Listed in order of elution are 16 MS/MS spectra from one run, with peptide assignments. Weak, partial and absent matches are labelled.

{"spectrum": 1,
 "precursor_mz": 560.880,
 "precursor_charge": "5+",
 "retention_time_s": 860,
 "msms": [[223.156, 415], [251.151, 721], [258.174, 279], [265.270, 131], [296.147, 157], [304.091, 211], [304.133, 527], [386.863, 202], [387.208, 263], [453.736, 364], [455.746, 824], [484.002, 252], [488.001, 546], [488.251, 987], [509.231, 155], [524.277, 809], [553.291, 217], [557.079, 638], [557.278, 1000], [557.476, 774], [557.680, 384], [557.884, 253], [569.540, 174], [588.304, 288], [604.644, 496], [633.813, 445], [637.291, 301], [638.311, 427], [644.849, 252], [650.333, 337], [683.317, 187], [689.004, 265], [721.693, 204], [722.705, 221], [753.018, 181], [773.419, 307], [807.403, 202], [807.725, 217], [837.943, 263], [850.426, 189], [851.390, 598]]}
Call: HLEEQVDHHEKEIQHHEEAIRR isolated at M+1
Certainty: secure
Next best: none
Molecular formula: C118H183N41O39; Matched intensity: 63%
Fragment matches: 258.174 is y4²⁺; 773.419 is y6; 455.746 is y7²⁺; 524.277 is y8²⁺; 588.304 is y9²⁺; 644.849 is y10²⁺; 837.943 is y13²⁺; 604.644 is y14³⁺; 650.333 is y15³⁺; 721.693 is y17³⁺; 807.403 is y19³⁺; 850.426 is y20³⁺; 251.151 is b2; 509.231 is b4; 637.291 is b5; 851.390 is b7; 683.317 is b11-NH3²⁺; 223.156 is a2; 557.079 is precursor-H2O⁵⁺; 557.278 is precursor-NH3⁵⁺; 557.476 is precursor-NH3⁵⁺+i; 557.680 is precursor-NH3⁵⁺+2i; 557.884 is precursor-NH3⁵⁺+3i

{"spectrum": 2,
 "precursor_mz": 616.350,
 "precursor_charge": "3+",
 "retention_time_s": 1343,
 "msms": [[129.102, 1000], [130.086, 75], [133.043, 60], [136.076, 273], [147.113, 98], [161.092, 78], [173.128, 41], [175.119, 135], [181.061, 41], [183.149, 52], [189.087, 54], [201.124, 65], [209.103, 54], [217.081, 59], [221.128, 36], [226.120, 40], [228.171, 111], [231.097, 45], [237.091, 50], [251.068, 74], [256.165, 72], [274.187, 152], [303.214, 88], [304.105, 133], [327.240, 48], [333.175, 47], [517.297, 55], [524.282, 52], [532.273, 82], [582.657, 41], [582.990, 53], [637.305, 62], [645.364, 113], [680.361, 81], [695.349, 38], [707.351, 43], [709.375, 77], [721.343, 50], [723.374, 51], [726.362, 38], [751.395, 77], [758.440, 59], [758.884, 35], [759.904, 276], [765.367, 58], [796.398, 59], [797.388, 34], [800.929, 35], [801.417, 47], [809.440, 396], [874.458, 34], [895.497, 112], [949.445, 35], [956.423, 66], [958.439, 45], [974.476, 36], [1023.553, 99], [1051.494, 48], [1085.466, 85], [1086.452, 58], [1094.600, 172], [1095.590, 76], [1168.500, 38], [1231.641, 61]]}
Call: VKVTSVHAQHLIEEVR isolated at M+2
Certainty: secure
Next best: none
Molecular formula: C81H137N25O24; Matched intensity: 36%
Fragment matches: 175.119 is y1; 274.187 is y2; 532.273 is y4; 645.364 is y5; 758.440 is y6; 895.497 is y7; 1023.553 is y8; 1094.600 is y9; 1231.641 is y10; 709.375 is y12²⁺; 759.904 is y13²⁺; 809.440 is y14²⁺; 582.657 is y15³⁺; 228.171 is b2; 327.240 is b3; 751.395 is y13-NH3²⁺; 800.929 is y14-NH3²⁺; 582.990 is y15³⁺+i

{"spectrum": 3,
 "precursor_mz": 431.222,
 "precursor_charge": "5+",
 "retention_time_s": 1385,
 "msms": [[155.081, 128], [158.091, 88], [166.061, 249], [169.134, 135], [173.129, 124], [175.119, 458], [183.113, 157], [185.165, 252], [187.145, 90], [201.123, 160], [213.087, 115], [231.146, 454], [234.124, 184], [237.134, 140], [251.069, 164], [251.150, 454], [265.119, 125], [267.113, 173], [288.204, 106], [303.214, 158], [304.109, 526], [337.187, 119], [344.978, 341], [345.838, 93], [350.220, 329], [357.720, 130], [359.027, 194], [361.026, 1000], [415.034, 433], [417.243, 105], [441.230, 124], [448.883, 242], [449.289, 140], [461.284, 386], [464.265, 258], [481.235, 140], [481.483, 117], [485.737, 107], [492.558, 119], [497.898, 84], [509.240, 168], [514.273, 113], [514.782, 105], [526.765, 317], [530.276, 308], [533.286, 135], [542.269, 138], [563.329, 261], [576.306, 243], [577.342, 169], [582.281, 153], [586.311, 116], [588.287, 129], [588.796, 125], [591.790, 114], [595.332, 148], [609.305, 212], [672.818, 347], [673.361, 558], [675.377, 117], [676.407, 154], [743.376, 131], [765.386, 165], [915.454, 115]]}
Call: VIHVNLMYEHNQPDGTKR isolated at M+1
Certainty: secure
Next best: none
Molecular formula: C93H147N29O28S; Matched intensity: 38%
Fragment matches: 175.119 is y1; 303.214 is y2; 461.284 is y4; 231.146 is y4²⁺; 576.306 is y5; 673.361 is y6; 337.187 is y6²⁺; 915.454 is y8; 526.765 is y9²⁺; 672.818 is y11²⁺; 448.883 is y11³⁺; 492.558 is y12³⁺; 350.220 is b3; 449.289 is b4; 563.329 is b5; 676.407 is b6; 158.091 is y1-NH3; 582.281 is y10-H2O²⁺; 185.165 is a2; 464.265 is internal-IHVN

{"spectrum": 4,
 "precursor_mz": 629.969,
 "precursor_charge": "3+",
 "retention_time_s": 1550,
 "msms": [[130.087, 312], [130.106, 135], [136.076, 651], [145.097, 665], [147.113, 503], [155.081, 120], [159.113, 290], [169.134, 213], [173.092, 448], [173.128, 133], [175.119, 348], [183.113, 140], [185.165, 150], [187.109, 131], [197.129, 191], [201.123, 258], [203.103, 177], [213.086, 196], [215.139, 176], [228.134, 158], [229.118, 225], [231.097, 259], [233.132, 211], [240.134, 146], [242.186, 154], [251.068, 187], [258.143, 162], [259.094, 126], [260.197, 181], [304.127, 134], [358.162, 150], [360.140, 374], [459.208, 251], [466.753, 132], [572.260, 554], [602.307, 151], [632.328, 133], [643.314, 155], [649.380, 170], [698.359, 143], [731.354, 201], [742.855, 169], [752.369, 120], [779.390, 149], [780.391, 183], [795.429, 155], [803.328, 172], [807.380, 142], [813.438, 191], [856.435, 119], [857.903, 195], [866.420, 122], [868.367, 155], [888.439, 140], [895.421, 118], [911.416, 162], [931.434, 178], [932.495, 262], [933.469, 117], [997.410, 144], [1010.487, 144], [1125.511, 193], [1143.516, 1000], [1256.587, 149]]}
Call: TATEEVIPDKC(cam)GYFEK isolated at M+1
Certainty: secure
Next best: none
Molecular formula: C83H127N19O29S; Matched intensity: 54%; From protein: Glutathione S-transferase (PMEA_00020779, A0AAU9XC02)
Fragment matches: 147.113 is y1; 643.314 is y5; 931.434 is y7; 1143.516 is y9; 572.260 is y9²⁺; 1256.587 is y10; 742.855 is y12²⁺; 807.380 is y13²⁺; 857.903 is y14²⁺; 173.092 is b2; 130.087 is y1-NH3; 258.143 is y2-H2O; 1125.511 is y9-H2O; 155.081 is b2-H2O; 145.097 is a2; 201.123 is internal-EV-CO; 203.103 is internal-TE-CO; 213.086 is internal-PD; 229.118 is internal-EV; 231.097 is internal-TE; 259.094 is internal-EE; 358.162 is internal-EEV; 360.140 is internal-TEE; 459.208 is internal-TEEV; 136.076 is immonium Y

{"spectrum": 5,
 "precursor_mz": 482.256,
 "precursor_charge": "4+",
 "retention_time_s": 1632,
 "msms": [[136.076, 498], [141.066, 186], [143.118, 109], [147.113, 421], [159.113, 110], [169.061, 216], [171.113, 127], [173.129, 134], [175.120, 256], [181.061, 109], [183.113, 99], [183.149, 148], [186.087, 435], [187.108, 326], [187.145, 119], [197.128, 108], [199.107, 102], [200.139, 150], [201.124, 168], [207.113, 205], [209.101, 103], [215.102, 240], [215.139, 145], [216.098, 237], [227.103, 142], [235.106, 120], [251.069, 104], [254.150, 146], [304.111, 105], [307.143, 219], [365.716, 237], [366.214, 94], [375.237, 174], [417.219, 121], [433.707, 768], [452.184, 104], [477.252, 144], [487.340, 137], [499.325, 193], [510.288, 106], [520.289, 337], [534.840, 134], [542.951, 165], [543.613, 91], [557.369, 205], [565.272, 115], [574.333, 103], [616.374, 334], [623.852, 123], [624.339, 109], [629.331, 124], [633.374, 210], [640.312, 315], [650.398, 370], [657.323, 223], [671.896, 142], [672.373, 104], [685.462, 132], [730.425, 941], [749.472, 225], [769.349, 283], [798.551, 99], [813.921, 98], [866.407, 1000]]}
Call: ANIGDAHALGM(ox)KPLTFPR isolated at M+1
Certainty: probable
Next best: none
Molecular formula: C85H137N25O24S; Matched intensity: 22%
Fragment matches: 175.120 is y1; 520.289 is y4; 633.374 is y5; 730.425 is y6; 365.716 is y6²⁺; 623.852 is y11²⁺; 813.921 is y15²⁺; 542.951 is y15³⁺; 186.087 is b2; 169.061 is b2-NH3

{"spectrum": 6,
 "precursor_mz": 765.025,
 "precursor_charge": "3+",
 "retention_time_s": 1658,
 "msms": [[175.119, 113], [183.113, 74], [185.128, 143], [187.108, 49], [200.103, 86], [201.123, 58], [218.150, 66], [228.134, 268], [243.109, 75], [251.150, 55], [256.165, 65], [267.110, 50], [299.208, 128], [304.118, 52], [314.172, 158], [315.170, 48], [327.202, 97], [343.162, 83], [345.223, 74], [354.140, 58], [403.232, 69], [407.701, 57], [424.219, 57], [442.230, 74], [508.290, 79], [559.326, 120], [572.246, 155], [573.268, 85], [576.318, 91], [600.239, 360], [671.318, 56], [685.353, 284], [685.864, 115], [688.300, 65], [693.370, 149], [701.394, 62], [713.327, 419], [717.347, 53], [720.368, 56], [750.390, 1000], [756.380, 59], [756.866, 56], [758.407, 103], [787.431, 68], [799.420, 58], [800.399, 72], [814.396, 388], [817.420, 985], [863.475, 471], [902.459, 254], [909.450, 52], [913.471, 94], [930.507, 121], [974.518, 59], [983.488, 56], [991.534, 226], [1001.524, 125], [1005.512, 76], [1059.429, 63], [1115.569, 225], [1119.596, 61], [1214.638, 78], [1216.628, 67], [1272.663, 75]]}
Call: VGAVDMDDQQNQQIGGQYGIR isolated at M+1
Certainty: favoured
Next best: VGAVDMDDQQN(deam)QQIGGQYGIR [outside chance]
Fragment matches, assuming the first: 175.119 is y1; 345.223 is y3; 508.290 is y4; 693.370 is y6; 750.390 is y7; 863.475 is y8; 991.534 is y9; 1119.596 is y10; 228.134 is b3; 327.202 is b4; 442.230 is b5; 573.268 is b6; 688.300 is b7; 1059.429 is b10; 974.518 is y9-NH3; 424.219 is b5-H2O; 299.208 is a4; 243.109 is internal-GGQ; 343.162 is internal-GAVD

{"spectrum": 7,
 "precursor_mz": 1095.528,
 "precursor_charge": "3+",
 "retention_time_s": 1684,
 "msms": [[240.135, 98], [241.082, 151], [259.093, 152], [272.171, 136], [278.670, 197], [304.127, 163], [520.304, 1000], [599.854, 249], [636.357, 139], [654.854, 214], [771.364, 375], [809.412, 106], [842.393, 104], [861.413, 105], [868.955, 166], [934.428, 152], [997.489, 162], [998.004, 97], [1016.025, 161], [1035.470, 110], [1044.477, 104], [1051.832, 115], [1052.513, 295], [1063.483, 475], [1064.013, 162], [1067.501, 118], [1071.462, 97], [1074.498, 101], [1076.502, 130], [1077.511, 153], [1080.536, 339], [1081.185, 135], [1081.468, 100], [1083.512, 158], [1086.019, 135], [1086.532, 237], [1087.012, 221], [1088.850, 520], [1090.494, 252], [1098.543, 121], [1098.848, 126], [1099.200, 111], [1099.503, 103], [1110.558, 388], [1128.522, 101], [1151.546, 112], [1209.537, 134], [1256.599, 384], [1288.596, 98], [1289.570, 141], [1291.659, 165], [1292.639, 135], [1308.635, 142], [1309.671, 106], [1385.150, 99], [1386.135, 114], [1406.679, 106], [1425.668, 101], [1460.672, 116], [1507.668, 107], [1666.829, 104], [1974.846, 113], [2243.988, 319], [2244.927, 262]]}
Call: EIQREDYEPEQEATAANPGDLLQEQRPR isolated at M+2
Certainty: probable
Next best: none
Molecular formula: C137H216N42O52; Matched intensity: 43%; From protein: Uncharacterized protein (pdam_00011478, A0A3M6TUQ3)
Fragment matches: 272.171 is y2; 278.670 is y4²⁺; 520.304 is y8²⁺; 654.854 is y11²⁺; 868.955 is y16²⁺; 997.489 is y18²⁺; 1110.558 is y20²⁺; 1256.599 is y22²⁺; 771.364 is b6; 934.428 is b7; 1063.483 is b8; 1289.570 is b10; 1974.846 is b17; 2243.988 is b20; 1291.659 is y11-NH3; 1035.470 is a8; 1088.850 is precursor-H2O³⁺

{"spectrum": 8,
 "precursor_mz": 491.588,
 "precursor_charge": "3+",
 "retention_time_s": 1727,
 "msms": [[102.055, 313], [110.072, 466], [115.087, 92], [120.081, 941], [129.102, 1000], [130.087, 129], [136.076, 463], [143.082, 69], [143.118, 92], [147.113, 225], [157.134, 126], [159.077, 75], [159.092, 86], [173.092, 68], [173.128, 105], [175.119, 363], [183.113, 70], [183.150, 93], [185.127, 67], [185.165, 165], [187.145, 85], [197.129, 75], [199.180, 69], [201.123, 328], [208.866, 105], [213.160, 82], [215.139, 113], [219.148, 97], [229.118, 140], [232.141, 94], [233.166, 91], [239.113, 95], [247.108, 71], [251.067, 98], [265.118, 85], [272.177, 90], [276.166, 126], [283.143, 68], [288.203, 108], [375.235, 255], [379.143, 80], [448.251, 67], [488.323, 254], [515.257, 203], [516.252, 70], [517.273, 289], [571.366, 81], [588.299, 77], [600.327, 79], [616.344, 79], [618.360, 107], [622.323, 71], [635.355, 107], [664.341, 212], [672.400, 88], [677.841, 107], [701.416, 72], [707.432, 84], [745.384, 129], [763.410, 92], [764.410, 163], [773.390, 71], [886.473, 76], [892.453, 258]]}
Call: VELTHFEQAIER isolated at M+1
Certainty: secure
Next best: none
Molecular formula: C65H102N18O21; Matched intensity: 33%
Fragment matches: 175.119 is y1; 616.344 is y5; 745.384 is y6; 892.453 is y7; 515.257 is y8²⁺; 622.323 is y10²⁺; 229.118 is b2; 677.841 is y11-H2O²⁺; 201.123 is a2; 102.055 is immonium E; 110.072 is immonium H; 120.081 is immonium F

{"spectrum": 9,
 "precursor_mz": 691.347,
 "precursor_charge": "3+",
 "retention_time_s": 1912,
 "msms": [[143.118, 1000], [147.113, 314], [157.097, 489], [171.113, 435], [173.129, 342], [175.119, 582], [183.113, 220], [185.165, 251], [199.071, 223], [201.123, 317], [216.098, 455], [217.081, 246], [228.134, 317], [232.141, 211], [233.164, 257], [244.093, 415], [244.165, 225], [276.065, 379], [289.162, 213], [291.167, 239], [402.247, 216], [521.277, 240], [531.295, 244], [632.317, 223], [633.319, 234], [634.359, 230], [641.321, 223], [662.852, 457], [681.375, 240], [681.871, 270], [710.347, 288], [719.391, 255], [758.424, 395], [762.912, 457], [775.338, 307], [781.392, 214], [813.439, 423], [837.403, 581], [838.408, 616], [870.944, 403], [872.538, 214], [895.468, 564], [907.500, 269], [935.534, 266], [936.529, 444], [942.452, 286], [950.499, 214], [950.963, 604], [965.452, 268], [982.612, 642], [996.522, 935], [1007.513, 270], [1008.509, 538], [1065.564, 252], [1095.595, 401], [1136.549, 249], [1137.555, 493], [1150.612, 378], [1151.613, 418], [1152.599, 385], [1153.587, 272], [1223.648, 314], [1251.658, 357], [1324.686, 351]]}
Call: AVC(cam)DTSLTQVTHNIEAVGR isolated at M+1
Certainty: secure
Next best: none
Molecular formula: C85H143N27O31S; Matched intensity: 38%
Fragment matches: 175.119 is y1; 232.141 is y2; 402.247 is y4; 531.295 is y5; 758.424 is y7; 895.468 is y8; 996.522 is y9; 1095.595 is y10; 1223.648 is y11; 1324.686 is y12; 662.852 is y12²⁺; 719.391 is y13²⁺; 762.912 is y14²⁺; 813.439 is y15²⁺; 870.944 is y16²⁺; 950.963 is y17²⁺; 171.113 is b2; 942.452 is y17-NH3²⁺; 143.118 is a2; 228.134 is internal-AVG

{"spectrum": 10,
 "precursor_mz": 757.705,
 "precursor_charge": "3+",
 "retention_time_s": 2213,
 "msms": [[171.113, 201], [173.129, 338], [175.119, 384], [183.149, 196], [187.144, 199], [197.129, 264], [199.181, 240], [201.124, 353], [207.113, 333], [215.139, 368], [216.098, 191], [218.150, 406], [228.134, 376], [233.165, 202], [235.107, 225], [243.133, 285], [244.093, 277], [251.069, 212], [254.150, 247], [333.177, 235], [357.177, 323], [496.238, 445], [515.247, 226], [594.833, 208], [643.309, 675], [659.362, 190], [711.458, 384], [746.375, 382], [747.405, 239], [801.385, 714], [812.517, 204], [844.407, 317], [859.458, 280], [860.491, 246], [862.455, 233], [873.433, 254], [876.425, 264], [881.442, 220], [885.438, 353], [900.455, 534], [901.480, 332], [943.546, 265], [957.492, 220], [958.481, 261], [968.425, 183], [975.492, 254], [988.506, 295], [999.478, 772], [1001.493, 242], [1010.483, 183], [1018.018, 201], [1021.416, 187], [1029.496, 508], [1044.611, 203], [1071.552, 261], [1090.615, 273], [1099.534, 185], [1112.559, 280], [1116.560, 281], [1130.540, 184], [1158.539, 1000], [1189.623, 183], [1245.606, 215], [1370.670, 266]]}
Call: SSINRQDVEEINELFYDAK isolated at M+1
Certainty: secure
Next best: none
Molecular formula: C98H152N26O36; Matched intensity: 36%
Fragment matches: 218.150 is y2; 333.177 is y3; 496.238 is y4; 643.309 is y5; 885.438 is y7; 999.478 is y8; 1112.559 is y9; 801.385 is b7; 900.455 is b8; 1029.496 is b9; 515.247 is b9²⁺; 1158.539 is b10; 201.124 is y2-NH3; 1130.540 is a10; 357.177 is internal-EIN

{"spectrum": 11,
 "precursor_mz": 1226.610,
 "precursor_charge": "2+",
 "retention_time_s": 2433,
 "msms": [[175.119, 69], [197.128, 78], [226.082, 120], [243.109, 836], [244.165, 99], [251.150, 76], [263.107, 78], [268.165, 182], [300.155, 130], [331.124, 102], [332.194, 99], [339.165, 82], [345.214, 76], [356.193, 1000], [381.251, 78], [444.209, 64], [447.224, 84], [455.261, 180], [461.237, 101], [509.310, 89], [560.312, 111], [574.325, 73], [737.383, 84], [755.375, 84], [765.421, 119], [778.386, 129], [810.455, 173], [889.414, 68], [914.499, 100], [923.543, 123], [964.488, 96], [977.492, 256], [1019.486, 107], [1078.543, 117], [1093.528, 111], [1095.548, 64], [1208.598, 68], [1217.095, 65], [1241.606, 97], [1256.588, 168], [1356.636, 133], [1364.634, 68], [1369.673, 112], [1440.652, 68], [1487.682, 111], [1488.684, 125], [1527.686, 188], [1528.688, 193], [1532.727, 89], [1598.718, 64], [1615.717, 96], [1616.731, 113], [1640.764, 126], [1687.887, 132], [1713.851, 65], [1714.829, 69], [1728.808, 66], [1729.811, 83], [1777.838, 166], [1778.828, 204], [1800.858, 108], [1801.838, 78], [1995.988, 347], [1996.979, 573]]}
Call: IGEIFIHLSSEETQEYLENAK isolated at M+2
Certainty: secure
Next best: none
Molecular formula: C109H168N26O38; Matched intensity: 26%; From protein: Prefoldin subunit 4 (PMEA_00000960, A0AAU9VLQ5)
Fragment matches: 332.194 is y3; 461.237 is y4; 574.325 is y5; 737.383 is y6; 1095.548 is y9; 1440.652 is y12; 1527.686 is y13; 1640.764 is y14; 1777.838 is y15; 889.414 is y15²⁺; 1019.486 is y17²⁺; 300.155 is b3; 560.312 is b5; 810.455 is b7; 923.543 is b8; 1713.851 is b15; 444.209 is y4-NH3; 1217.095 is precursor-NH3²⁺; 447.224 is internal-GEIF; 1528.688 is y13+i; 1778.828 is y15+i

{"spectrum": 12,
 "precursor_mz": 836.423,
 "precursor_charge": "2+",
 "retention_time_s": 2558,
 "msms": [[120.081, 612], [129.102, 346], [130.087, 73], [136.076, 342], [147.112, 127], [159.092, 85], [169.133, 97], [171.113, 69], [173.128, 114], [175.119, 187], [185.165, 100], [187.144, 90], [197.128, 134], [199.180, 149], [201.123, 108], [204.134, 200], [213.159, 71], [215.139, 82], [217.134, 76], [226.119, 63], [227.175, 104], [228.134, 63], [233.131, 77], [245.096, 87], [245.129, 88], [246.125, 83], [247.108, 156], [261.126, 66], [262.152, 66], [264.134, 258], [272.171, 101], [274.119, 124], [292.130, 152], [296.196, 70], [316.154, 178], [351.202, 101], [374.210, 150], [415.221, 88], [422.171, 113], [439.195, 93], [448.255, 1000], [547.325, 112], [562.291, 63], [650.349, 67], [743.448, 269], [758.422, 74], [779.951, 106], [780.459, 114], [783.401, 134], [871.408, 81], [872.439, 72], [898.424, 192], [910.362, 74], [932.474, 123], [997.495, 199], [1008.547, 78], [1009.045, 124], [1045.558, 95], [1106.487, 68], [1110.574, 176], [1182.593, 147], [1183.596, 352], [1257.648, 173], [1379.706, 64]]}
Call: QYFSSWEPVVPFGK isolated at M+1
Certainty: probable
Next best: none
Molecular formula: C82H111N17O21; Matched intensity: 50%
Fragment matches: 147.112 is y1; 204.134 is y2; 351.202 is y3; 448.255 is y4; 547.325 is y5; 743.448 is y7; 1379.706 is y12; 292.130 is b2; 439.195 is b3; 129.102 is y1-H2O; 130.087 is y1-NH3; 274.119 is b2-H2O; 422.171 is b3-NH3; 910.362 is b7-H2O; 1106.487 is b9-H2O; 264.134 is a2; 169.133 is internal-PV-CO; 197.128 is internal-PV; 217.134 is internal-PF-CO; 245.129 is internal-PF; 296.196 is internal-PVV; 120.081 is immonium F; 136.076 is immonium Y; 159.092 is immonium W

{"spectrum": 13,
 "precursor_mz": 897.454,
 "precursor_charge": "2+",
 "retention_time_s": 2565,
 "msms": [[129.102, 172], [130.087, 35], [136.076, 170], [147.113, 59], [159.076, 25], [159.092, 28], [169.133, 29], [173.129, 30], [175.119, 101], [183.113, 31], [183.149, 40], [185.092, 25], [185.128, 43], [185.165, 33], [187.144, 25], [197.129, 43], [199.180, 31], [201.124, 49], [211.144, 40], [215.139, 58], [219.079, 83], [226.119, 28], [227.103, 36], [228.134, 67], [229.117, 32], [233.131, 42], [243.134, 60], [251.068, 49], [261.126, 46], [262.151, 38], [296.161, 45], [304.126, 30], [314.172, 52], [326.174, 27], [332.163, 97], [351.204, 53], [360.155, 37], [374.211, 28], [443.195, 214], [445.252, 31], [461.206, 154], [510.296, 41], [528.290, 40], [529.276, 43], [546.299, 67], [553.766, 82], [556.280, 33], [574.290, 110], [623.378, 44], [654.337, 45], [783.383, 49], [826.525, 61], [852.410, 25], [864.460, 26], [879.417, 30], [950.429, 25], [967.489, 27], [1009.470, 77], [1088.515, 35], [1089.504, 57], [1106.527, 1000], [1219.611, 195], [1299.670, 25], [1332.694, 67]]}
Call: ELAM(ox)ILPPEENFFAR isolated at M+1
Certainty: secure
Next best: none
Molecular formula: C82H125N19O24S; Matched intensity: 67%
Fragment matches: 175.119 is y1; 654.337 is y5; 783.383 is y6; 1009.470 is y8; 1106.527 is y9; 553.766 is y9²⁺; 1219.611 is y10; 1332.694 is y11; 243.134 is b2; 314.172 is b3; 461.206 is b4; 574.290 is b5; 1088.515 is y9-H2O; 1089.504 is y9-NH3; 296.161 is b3-H2O; 443.195 is b4-H2O; 510.296 is b5-CH4SO; 556.280 is b5-H2O; 623.378 is b6-CH4SO; 215.139 is a2; 546.299 is a5; 183.149 is internal-LP-CO; 185.128 is internal-LA; 211.144 is internal-LP; 219.079 is internal-AM(ox); 227.103 is internal-PE; 233.131 is internal-M(ox)I-CO; 261.126 is internal-M(ox)I; 332.163 is internal-LAM(ox); 374.211 is internal-M(ox)IL

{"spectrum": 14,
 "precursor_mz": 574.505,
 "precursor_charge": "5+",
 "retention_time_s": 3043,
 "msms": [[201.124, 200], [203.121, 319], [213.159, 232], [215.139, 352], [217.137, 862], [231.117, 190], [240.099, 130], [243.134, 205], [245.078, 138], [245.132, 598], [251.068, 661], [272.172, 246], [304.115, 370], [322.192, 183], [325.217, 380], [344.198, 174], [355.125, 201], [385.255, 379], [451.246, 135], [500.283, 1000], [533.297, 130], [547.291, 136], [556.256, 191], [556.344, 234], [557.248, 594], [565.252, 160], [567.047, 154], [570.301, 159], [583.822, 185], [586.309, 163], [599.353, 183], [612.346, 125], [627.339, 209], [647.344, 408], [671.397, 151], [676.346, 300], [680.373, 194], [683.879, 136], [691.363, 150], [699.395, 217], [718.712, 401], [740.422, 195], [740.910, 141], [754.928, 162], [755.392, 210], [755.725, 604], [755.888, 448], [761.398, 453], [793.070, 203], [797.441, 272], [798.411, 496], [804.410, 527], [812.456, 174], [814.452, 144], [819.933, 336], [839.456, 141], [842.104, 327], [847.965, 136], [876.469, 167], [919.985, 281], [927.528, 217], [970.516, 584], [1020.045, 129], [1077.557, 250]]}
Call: IMVLEQDVTSLKEEITHLLNDRDR isolated at M+1
Certainty: secure
Next best: none
Molecular formula: C122H207N35O42S; Matched intensity: 36%; From protein: Uncharacterized protein (pdam_00001019, A0A3M6T656)
Fragment matches: 451.246 is y7²⁺; 570.301 is y9²⁺; 691.363 is y11²⁺; 755.888 is y12²⁺; 819.933 is y13²⁺; 876.469 is y14²⁺; 919.985 is y15²⁺; 970.516 is y16²⁺; 647.344 is y16³⁺; 1020.045 is y17²⁺; 680.373 is y17³⁺; 1077.557 is y18²⁺; 718.712 is y18³⁺; 761.398 is y19³⁺; 804.410 is y20³⁺; 842.104 is y21³⁺; 245.132 is b2; 344.198 is b3; 217.137 is a2

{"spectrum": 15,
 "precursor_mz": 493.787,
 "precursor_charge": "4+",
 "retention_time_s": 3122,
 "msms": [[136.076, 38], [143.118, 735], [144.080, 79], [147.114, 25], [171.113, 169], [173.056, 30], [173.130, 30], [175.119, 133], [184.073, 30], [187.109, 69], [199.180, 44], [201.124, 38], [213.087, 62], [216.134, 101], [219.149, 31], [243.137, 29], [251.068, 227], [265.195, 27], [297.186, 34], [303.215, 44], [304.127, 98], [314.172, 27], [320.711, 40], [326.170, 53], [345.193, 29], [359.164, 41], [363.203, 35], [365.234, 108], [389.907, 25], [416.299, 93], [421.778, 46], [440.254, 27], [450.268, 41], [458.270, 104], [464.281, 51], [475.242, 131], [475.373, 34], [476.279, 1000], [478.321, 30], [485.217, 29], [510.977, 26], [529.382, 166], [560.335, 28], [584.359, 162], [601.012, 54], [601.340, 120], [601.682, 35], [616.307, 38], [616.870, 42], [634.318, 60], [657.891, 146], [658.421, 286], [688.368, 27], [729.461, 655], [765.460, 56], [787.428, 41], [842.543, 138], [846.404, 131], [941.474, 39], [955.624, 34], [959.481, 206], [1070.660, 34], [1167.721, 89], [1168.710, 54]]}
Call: GLGDVSKFPDLIAELLKR isolated at M+1
Certainty: secure
Next best: none
Molecular formula: C90H151N23O26; Matched intensity: 57%
Fragment matches: 175.119 is y1; 303.215 is y2; 416.299 is y3; 529.382 is y4; 265.195 is y4²⁺; 658.421 is y5; 729.461 is y6; 365.234 is y6²⁺; 842.543 is y7; 421.778 is y7²⁺; 955.624 is y8; 478.321 is y8²⁺; 1070.660 is y9; 1167.721 is y10; 584.359 is y10²⁺; 389.907 is y10³⁺; 657.891 is y11²⁺; 765.460 is y13²⁺; 601.012 is y16³⁺; 171.113 is b2; 320.711 is y5-H2O²⁺; 143.118 is a2; 173.056 is internal-GD; 187.109 is internal-VS; 213.087 is internal-PD; 216.134 is internal-SK; 314.172 is internal-IAE; 326.170 is internal-PDL; 345.193 is internal-SKF-H2O; 363.203 is internal-SKF; 601.340 is y16³⁺+i

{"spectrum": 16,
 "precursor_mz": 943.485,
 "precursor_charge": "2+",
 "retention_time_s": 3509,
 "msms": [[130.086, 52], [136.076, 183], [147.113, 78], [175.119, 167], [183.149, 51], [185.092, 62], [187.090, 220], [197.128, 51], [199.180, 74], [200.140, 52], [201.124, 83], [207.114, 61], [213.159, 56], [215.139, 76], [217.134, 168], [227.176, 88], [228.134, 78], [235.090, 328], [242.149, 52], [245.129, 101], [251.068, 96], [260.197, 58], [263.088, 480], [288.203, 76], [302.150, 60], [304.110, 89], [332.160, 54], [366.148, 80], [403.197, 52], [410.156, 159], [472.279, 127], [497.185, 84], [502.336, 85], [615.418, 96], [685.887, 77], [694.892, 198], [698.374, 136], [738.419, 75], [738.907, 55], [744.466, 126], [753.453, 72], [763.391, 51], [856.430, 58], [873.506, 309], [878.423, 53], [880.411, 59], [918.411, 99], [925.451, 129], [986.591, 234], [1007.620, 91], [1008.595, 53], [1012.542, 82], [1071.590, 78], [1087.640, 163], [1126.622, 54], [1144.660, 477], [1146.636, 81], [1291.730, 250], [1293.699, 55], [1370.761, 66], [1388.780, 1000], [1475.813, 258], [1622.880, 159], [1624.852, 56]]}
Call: MMFSPFGTIEELTILR isolated at M+1
Certainty: secure
Next best: none
Molecular formula: C86H137N19O24S2; Matched intensity: 69%
Fragment matches: 175.119 is y1; 288.203 is y2; 502.336 is y4; 615.418 is y5; 744.466 is y6; 873.506 is y7; 986.591 is y8; 1087.640 is y9; 1144.660 is y10; 1291.730 is y11; 1388.780 is y12; 694.892 is y12²⁺; 1475.813 is y13; 738.419 is y13²⁺; 1622.880 is y14; 263.088 is b2; 410.156 is b3; 497.185 is b4; 1370.761 is y12-H2O; 685.887 is y12-H2O²⁺; 235.090 is a2; 185.092 is internal-SP; 197.128 is internal-TI-H2O; 199.180 is internal-IL-CO; 215.139 is internal-TI; 217.134 is internal-PF-CO; 227.176 is internal-IL; 245.129 is internal-PF; 302.150 is internal-PFG; 332.160 is internal-FSP; 366.148 is internal-MFS; 403.197 is internal-PFGT

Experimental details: Origin (species): Pocillopora acuta. Conditions of this sample: material: whole larvae (pool of 10); time: planula larva. Proteolysis was carried out with trypsin. MS instrument: Q Exactive HF | fragmentation: HCD.